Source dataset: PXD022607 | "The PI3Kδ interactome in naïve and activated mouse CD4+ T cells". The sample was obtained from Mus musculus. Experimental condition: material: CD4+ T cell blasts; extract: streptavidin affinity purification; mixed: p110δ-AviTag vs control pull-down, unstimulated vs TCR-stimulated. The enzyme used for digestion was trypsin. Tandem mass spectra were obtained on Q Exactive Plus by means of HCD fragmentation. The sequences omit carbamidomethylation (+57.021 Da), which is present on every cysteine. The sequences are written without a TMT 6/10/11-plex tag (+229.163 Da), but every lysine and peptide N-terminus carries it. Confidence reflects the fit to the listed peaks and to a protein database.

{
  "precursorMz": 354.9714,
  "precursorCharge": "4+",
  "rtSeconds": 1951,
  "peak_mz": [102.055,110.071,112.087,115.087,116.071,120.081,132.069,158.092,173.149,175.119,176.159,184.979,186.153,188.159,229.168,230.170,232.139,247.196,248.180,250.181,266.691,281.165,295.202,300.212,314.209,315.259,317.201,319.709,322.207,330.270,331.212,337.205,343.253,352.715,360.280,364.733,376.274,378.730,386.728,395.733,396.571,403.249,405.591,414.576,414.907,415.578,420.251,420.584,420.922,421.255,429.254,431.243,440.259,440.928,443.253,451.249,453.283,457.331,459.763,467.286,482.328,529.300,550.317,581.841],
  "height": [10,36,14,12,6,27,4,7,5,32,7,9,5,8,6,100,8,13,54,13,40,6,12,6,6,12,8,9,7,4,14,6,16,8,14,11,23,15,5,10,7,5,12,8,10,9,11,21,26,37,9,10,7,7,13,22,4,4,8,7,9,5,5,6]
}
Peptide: LRQEEKR
Reliability: 99%
Alternative assignments: none close
Elemental formula: C55[13C]8H111N17[15N]2O17
Theoretical neutral mass: 1415.8614 Da
Share of listed intensity explained: 41%
Cleavages seen: 6 of 6
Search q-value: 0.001
Stretches of unproven order: none
Identified fragments: 102.055 is immonium E, 112.087 is immonium R-NH3, 158.092 is y_1-NH3, 175.119 is y_1, 230.170 is tag ion, 250.181 is b_2(2+), 266.691 is y_2(2+), 314.209 is b_3(2+), 315.259 is a_1, 322.207 is y_3-H2O(2+), 331.212 is y_3(2+), 343.253 is b_1, 378.730 is b_4(2+), 386.728 is y_4-H2O(2+), 395.733 is y_4(2+), 443.253 is b_5(2+), 451.249 is y_5-NH3(2+), 459.763 is y_5(2+), 482.328 is b_2-NH3, 529.300 is y_6-NH3(2+)